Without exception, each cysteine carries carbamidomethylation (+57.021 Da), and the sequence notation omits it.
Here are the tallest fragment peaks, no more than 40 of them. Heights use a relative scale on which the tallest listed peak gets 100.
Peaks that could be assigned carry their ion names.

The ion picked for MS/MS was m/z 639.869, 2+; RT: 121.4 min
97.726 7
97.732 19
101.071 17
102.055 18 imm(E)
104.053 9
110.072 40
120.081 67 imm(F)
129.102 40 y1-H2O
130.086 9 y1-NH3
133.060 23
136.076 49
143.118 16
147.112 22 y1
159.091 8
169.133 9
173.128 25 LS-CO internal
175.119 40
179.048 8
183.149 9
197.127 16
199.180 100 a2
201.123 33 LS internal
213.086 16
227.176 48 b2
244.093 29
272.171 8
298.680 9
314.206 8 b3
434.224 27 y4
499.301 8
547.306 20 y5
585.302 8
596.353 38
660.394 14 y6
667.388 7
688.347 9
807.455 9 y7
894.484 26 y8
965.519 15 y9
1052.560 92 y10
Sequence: LLSASFLLTGEK (high)
Formula: C59H99N13O18
Calculated mass: 1277.7231 Da
Intensity explained: 59%
Cleavages seen: 8 of 11
Source protein: Huntingtin (Htt, P42859)
Observed mass: 1277.723 Da
Stretches of unproven order: T9-E11

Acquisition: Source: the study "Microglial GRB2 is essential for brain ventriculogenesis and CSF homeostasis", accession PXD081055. Sample source (organism): Mus musculus. Sample details: material: whole brain; genotype: microglia-specific Grb2 knockout (Cx3cr1-Cre Grb2 fl/fl); health: hydrocephalus. Cleaved with trypsin. Instrument and fragmentation method: Q Exactive Plus, HCD.